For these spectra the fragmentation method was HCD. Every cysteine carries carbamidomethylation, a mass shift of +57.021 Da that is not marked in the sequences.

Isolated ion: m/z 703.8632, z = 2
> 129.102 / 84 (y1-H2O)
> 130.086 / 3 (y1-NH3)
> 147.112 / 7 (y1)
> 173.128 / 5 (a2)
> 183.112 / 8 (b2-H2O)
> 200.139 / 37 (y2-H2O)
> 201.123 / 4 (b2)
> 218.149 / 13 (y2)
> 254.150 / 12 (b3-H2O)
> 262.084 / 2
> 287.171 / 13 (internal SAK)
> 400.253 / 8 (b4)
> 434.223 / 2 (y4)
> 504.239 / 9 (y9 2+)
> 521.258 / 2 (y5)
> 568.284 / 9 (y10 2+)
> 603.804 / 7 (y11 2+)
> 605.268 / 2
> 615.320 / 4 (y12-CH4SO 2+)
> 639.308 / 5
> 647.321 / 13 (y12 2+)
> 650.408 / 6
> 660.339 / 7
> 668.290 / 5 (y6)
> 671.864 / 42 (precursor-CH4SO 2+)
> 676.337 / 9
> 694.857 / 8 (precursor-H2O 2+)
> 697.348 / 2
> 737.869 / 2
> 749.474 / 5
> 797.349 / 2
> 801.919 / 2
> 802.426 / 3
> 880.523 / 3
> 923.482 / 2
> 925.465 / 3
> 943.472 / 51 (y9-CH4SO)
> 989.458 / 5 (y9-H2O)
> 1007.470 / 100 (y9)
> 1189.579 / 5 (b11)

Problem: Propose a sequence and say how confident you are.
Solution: ISAKPLEM(ox)SSEAK (confidence 0.99)

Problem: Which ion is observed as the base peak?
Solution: At m/z 1007.470 the ion is y9, which denotes the last 9 residues (PLEMSSEAK), charge 1+.

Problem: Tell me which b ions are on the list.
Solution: b2, b4 and b11.

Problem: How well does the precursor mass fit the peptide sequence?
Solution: That is an error of -0.3 ppm, since the calculated m/z is 703.8634.